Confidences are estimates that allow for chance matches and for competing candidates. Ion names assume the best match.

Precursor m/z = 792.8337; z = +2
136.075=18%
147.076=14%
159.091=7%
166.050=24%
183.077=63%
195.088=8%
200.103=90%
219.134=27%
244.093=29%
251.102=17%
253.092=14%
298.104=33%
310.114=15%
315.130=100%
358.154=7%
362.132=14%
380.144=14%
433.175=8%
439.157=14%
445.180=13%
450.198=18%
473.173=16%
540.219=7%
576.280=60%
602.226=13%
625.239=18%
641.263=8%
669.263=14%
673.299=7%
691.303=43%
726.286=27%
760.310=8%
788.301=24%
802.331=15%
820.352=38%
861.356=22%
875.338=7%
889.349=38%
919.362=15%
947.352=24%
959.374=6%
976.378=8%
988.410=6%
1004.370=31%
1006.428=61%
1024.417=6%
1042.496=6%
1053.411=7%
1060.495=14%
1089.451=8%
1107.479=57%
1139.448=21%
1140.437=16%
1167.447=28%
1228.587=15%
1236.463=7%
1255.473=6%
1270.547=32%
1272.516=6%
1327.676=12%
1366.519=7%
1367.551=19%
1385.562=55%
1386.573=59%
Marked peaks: 136.075 is imm. Y | 159.091 is imm. W | 183.077 is b2-NH3 | 195.088 is internal HG | 200.103 is b2 | 219.134 is y2 | 244.093 is internal QD | 251.102 is internal YS | 253.092 is internal DH | 298.104 is b3-NH3 | 310.114 is internal DHG | 315.130 is b3 | 358.154 is internal HGY | 380.144 is internal DYT | 439.157 is internal EDHG | 445.180 is internal HGYS | 576.280 is y5 | 673.299 is y6-H2O | 691.303 is y6 | 802.331 is y7-H2O | 820.352 is y7 | 988.410 is y8-H2O | 1006.428 is y8 | 1089.451 is y9-H2O | 1107.479 is y9 | 1270.547 is y10 | 1366.519 is b11 | 1367.551 is y11-H2O | 1385.562 is y11 | 1386.573 is y11+i
Leading candidate: AQDYTWEDHGYSL
Confidence in the match: firm, 99%
Error: -0.0 ppm
Explained intensity: 65%
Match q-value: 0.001
Protein match: Sestrin-2 (SESN2, P58004)
Specificity: one end was not made by the enzyme
Residues whose order the peaks leave open: A1-Q2, H9-Y11, S12-L13

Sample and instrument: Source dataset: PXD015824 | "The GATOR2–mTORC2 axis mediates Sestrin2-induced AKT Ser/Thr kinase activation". This sample is of Homo sapiens origin. The sample: strain: HepG2; material: cell lysate; extract: anti-Flag pull-down; time: 24 h after adenovirus. Cleavage enzyme: trypsin. The spectra come from Orbitrap Fusion, and fragmentation was by HCD.